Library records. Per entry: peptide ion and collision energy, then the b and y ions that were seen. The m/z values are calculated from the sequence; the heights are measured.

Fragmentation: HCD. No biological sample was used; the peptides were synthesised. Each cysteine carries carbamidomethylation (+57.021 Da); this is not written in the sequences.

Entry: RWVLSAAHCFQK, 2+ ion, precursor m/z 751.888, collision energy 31
<pre>
m/z=147.113; y=15; ion=y1
m/z=275.171; y=24; ion=y2
m/z=343.188; y=4; ion=b2
m/z=422.240; y=34; ion=y3
m/z=442.256; y=4; ion=b3
m/z=461.256; y=40; ion=b8^2
m/z=541.272; y=95; ion=b9^2
m/z=555.340; y=14; ion=b4
m/z=582.270; y=48; ion=y4
m/z=614.806; y=51; ion=b10^2
m/z=642.372; y=10; ion=b5
m/z=678.835; y=100; ion=b11^2
m/z=713.409; y=17; ion=b6
m/z=719.329; y=23; ion=y5
m/z=784.446; y=67; ion=b7
m/z=790.366; y=12; ion=y6
m/z=861.404; y=7; ion=y7
m/z=921.505; y=66; ion=b8
m/z=948.436; y=10; ion=y8
m/z=1061.520; y=9; ion=y9
m/z=1081.536; y=20; ion=b9
m/z=1160.588; y=4; ion=y10
m/z=1228.604; y=22; ion=b10
m/z=1346.667; y=6; ion=y11
m/z=1356.663; y=5; ion=b11
</pre>

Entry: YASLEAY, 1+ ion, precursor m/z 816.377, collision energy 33
<pre>
m/z=182.081; y=37; ion=y1
m/z=235.108; y=74; ion=b2
m/z=253.118; y=18; ion=y2
m/z=322.140; y=100; ion=b3
m/z=382.161; y=4; ion=y3
m/z=435.224; y=5; ion=b4
m/z=495.245; y=3; ion=y4
m/z=564.266; y=11; ion=b5
m/z=635.304; y=4; ion=b6
</pre>

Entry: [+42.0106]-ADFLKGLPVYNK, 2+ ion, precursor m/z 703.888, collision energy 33
<pre>
m/z=147.113; y=26; ion=y1
m/z=229.082; y=17; ion=b2
m/z=261.156; y=59; ion=y2
m/z=376.150; y=100; ion=b3
m/z=394.221; y=1; ion=b7^2
m/z=424.219; y=42; ion=y3
m/z=442.747; y=5; ion=b8^2
m/z=459.774; y=7; ion=y8^2
m/z=489.234; y=28; ion=b4
m/z=516.316; y=3; ion=y9^2
m/z=523.287; y=4; ion=y4
m/z=589.850; y=8; ion=y10^2
m/z=617.329; y=2; ion=b5
m/z=620.340; y=56; ion=y5
m/z=647.364; y=6; ion=y11^2
m/z=674.351; y=33; ion=b6
m/z=733.424; y=6; ion=y6
m/z=787.435; y=41; ion=b7
m/z=790.446; y=40; ion=y7
m/z=884.488; y=2; ion=b8
m/z=918.541; y=37; ion=y8
m/z=983.556; y=19; ion=b9
m/z=1031.625; y=9; ion=y9
m/z=1146.619; y=5; ion=b10
m/z=1178.693; y=1; ion=y10
m/z=1260.662; y=2; ion=b11
</pre>

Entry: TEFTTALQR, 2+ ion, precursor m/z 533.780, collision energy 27
<pre>
m/z=175.119; y=4; ion=y1
m/z=231.098; y=90; ion=b2
m/z=303.178; y=5; ion=y2
m/z=378.166; y=11; ion=b3
m/z=416.262; y=11; ion=y3
m/z=418.735; y=8; ion=y7^2
m/z=479.214; y=4; ion=b4
m/z=487.299; y=18; ion=y4
m/z=588.346; y=36; ion=y5
m/z=689.394; y=51; ion=y6
m/z=836.462; y=100; ion=y7
m/z=965.505; y=2; ion=y8
</pre>

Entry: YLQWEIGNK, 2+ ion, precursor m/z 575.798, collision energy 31
<pre>
m/z=147.113; y=11; ion=y1
m/z=261.156; y=15; ion=y2
m/z=277.155; y=42; ion=b2
m/z=318.177; y=63; ion=y3
m/z=405.213; y=20; ion=b3
m/z=431.261; y=59; ion=y4
m/z=437.725; y=5; ion=y7^2
m/z=494.267; y=3; ion=y8^2
m/z=560.304; y=40; ion=y5
m/z=591.293; y=2; ion=b4
m/z=720.335; y=4; ion=b5
m/z=746.383; y=100; ion=y6
m/z=874.442; y=87; ion=y7
m/z=987.526; y=23; ion=y8
</pre>